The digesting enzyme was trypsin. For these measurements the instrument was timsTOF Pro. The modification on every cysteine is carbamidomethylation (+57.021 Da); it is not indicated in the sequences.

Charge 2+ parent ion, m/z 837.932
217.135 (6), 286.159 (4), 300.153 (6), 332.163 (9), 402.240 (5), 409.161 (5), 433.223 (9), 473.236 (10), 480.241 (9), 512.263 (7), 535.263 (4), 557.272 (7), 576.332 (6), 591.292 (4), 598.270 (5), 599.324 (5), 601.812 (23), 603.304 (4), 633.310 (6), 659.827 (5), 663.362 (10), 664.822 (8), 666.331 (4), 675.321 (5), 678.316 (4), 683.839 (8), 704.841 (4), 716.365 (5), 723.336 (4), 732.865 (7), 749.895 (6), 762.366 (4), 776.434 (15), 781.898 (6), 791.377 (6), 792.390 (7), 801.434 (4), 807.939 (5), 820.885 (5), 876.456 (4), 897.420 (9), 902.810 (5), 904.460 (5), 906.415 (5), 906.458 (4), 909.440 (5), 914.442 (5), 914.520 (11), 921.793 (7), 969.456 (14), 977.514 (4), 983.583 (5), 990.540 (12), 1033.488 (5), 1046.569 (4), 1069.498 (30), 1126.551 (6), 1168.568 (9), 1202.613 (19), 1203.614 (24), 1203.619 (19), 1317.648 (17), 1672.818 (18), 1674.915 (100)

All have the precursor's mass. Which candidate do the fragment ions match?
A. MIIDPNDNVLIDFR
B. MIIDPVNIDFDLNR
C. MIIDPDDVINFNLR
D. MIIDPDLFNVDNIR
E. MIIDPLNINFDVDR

MIIDPDDVINFNLR, labeled C. Matched fragment ions of the b and y series: 4 for A, 5 for B, 9 for C, 6 for D and 4 for E.

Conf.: 0.99
What each peak is: 217.135 a2, 402.240 y3, 473.236 b4, 601.812 y10++, 663.362 y5, 776.434 y6, 990.540 y8, 1126.551 b10, 1202.613 y10, 1203.614 y10 13C, 1203.619 y10 13C, 1317.648 y11